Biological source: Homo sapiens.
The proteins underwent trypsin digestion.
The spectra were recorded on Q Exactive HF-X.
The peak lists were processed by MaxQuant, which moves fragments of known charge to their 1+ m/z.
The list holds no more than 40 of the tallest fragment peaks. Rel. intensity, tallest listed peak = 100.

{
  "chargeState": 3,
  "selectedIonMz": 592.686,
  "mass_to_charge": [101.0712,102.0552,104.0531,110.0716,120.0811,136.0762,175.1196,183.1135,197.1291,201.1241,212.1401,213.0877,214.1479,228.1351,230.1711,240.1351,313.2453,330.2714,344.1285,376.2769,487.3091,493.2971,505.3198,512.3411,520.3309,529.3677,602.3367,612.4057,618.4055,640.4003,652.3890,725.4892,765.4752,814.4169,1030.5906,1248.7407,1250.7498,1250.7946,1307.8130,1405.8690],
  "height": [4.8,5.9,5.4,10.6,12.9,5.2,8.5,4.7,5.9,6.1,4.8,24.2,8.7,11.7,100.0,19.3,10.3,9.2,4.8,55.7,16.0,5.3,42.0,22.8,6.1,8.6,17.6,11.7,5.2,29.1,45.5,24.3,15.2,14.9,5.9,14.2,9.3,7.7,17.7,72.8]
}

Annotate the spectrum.
376.2769 (y1) | 505.3198 (y2) | 652.3890 (y3) | 765.4752 (y4) | 1250.7946 (y6) | 1307.8130 (y7) | 487.3091 (y2-H2O) | 240.1351 (b3-H2O) | 512.3411 (internal PGK[TMT6plex]) | 640.4003 (internal PGK[TMT6plex]Q) | 101.0712 (imm(Q)) | 102.0552 (imm(E)) | 120.0811 (imm(F)) | 230.1711 (tag ion)

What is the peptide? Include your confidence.
GSLNPGK[TMT6plex]QLFEK[TMT6plex]
How sure: 99%

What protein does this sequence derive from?
Hexokinase HKDC1 (HKDC1, Q2TB90), residues 284 to 295; the same sequence is also encoded elsewhere (other genes: 2).